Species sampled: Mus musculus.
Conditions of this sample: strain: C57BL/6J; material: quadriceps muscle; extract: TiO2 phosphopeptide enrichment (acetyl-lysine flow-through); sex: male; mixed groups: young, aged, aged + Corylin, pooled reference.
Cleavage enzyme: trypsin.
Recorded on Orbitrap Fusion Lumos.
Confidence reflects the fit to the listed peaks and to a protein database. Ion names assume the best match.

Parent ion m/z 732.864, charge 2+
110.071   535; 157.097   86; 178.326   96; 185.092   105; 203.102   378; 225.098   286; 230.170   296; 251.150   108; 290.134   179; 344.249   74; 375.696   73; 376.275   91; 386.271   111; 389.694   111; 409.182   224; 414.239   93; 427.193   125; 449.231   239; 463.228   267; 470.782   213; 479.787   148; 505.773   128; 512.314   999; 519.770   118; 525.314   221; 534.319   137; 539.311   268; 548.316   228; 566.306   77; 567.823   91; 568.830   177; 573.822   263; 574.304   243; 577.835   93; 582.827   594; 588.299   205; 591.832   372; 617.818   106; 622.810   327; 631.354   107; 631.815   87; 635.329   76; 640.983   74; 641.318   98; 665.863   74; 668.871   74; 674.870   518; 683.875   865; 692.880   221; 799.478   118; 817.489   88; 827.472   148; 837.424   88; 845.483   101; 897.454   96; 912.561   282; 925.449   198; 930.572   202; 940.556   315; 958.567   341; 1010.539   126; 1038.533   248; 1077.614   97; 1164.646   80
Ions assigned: y2 +PS 203.102, y3 +S 290.134, y4 +H 427.193, b1 +(tmt)-R 386.271, b5^2+ 389.694, b6 +F 925.449, b6^2+ 463.228, b7 +L 1038.533, b7^2+ 519.770, b8^2+ +H 588.299, b9^2+ +S 631.815, y2-H2O 185.092, y4-H2O 409.182, y8-H2O 837.424, b3-H3PO4 512.314, b6-H3PO4 827.472, b6-H3PO4^2+ 414.239, b7-H3PO4 940.556, b7-H3PO4^2+ 470.782, b8-H3PO4 1077.614, b8-H3PO4^2+ 539.311, b9-H3PO4 1164.646, b9-H3PO4^2+ 582.827, b9-H2O^2+ 622.810, b10-H3PO4^2+ 631.354, a6 897.454, a7 1010.539, parent-H3PO4^2+ 683.875, HS internal 225.098, LH internal 251.150, PAFLH internal 566.306, immonium H 110.071, cleaved tag 230.170
Candidates, best first: {"(tmt)-RGS(ph)PAFLHSPS": "99%"}
Share of listed intensity explained: 61%
Cleavages seen: 6 of 10
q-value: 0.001
Observed mass: 1463.713 Da
Specificity: one end was not made by the enzyme